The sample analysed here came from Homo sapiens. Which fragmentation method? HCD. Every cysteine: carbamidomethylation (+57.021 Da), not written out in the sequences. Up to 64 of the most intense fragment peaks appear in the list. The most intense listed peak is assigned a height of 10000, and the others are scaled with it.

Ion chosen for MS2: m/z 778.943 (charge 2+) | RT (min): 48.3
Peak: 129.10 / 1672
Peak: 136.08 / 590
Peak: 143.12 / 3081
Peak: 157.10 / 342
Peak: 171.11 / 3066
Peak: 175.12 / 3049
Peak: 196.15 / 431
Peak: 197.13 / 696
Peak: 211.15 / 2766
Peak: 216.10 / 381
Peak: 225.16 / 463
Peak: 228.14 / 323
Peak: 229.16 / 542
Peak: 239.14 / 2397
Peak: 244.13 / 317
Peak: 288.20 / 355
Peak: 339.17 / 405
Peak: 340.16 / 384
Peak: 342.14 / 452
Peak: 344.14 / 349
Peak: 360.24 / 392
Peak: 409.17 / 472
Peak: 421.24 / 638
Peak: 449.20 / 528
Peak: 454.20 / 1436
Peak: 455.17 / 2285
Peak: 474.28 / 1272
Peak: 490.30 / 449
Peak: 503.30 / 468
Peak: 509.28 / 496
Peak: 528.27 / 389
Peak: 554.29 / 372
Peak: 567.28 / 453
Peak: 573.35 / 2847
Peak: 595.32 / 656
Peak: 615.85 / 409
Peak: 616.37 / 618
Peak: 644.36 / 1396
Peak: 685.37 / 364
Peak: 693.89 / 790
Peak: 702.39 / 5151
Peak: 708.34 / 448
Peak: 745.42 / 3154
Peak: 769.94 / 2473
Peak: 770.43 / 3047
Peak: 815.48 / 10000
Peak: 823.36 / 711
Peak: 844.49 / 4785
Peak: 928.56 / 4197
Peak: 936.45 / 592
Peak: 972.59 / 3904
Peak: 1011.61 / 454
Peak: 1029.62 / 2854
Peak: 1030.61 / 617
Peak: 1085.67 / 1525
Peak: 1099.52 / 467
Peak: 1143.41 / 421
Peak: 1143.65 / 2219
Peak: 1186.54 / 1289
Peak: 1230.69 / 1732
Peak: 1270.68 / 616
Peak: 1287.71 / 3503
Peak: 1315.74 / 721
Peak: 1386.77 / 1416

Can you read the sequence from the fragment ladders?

The 2+ precursor at m/z 778.943 corresponds to a neutral mass of 1555.871 Da.

In the y series, reading runs from the C-terminus and begins at water plus a proton (19.018):
y1 175.12: +156.10 = R
y3 360.24: +185.12 = a gap that could be G + K
y4 474.28: +114.04 = N
y5 573.35: +99.07 = V
y6 702.39: +129.04 = E
y7 815.48: +113.09 = L/I
y8 928.56: +113.08 = L/I
y9 1029.62: +101.06 = T
y10 1143.65: +114.03 = N
y11 1230.69: +87.04 = S
y12 1287.71: +57.02 = G
y13 1386.77: +99.06 = V
Between the last y ion and the whole peptide (MH+): 170.11 = a gap that could be A + V, or G + L/I

Start at 1.007 (a proton) and follow the b series from the N-terminus:
b2 171.11: +170.10 = a gap that could be A + V, or G + L/I
b? 528.27: +357.16 = residues not identified by this step

Reading, N- to C-terminus: [170.10]VGSNTLLEVN[185.12]R (unresolved stretches are given as masses). Leu and Ile weigh the same, so both are written L.

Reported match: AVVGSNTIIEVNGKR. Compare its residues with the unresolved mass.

AV weighs 170.106, for the gap of 170.10.
GK weighs 185.116, for the gap of 185.12.
Peptide mass: 1555.868 Da (calculated).

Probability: 99%
Assigned peaks: y1 = 175.12; y3 = 360.24; y4 = 474.28; y5 = 573.35; y6 = 702.39; y7 = 815.48; y8 = 928.56; y9 = 1029.62; y10 = 1143.65; y11 = 1230.69; y11++ = 615.85; y12 = 1287.71; y12++ = 644.36; y13 = 1386.77; y13++ = 693.89; b2 = 171.11; b6 = 528.27; y6-NH3 = 685.37; y9-H2O = 1011.61; y12-NH3 = 1270.68; a2 = 143.12; precursor-H2O++ = 769.94; precursor-NH3++ = 770.43; internal-VG-CO = 129.10; internal-VG = 157.10; internal-NT = 216.10; internal-VGS = 244.13